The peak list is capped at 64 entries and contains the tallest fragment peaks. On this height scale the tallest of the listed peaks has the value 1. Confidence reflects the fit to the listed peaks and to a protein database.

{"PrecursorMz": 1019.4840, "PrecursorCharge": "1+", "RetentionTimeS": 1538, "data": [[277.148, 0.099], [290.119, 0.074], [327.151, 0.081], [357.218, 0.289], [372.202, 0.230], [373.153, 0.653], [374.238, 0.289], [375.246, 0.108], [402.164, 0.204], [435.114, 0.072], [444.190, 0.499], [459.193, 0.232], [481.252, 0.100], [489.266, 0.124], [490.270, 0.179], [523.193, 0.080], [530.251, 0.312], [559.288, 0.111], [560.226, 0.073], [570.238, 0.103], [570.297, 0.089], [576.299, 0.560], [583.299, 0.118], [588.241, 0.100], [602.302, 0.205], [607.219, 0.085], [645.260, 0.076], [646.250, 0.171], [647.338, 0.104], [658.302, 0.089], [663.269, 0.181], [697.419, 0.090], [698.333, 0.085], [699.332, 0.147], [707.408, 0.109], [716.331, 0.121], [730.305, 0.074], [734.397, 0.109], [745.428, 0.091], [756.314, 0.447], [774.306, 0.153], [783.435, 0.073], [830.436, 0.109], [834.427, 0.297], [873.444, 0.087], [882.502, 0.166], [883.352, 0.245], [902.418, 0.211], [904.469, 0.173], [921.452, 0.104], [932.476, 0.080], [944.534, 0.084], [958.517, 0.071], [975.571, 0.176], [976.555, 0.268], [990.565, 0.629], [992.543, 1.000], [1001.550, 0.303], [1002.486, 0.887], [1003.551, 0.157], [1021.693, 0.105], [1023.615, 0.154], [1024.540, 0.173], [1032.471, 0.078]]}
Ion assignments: 374.238: y(3), 489.266: y(4), 576.299: y(5), 647.338: y(6), 904.469: y(8), 373.153: b(3), 444.190: b(4), 646.250: b(6), 774.306: b(7), 902.418: b(8), 756.314: b(7)-H2O, 402.164: int ASDQ, 375.246: y(3) 13C
Possible peptides:
  DAWASDQKV (confidence 0.99)
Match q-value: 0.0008
Organism: Homo sapiens
Stretches of unproven order: A2-W3

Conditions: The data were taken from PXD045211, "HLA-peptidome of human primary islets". The sample was obtained from Homo sapiens. The study asks how interferon-alpha changes the HLA class I peptide repertoire presented by pancreatic beta cells, relevant to type 1 diabetes. This dataset holds the validation arm: HLA-I-bound peptides eluted from untreated primary human islet preparations from two non-diabetic donors, each injected twice. Recorded for this sample: material: pancreatic islets; clinical group: non-diabetic donor; treatment: none (untreated); extract: HLA class I-bound peptides (W6/32 immunoprecipitation). No protease digestion was performed before the peptides were measured. MS instrument: timsTOF SCP.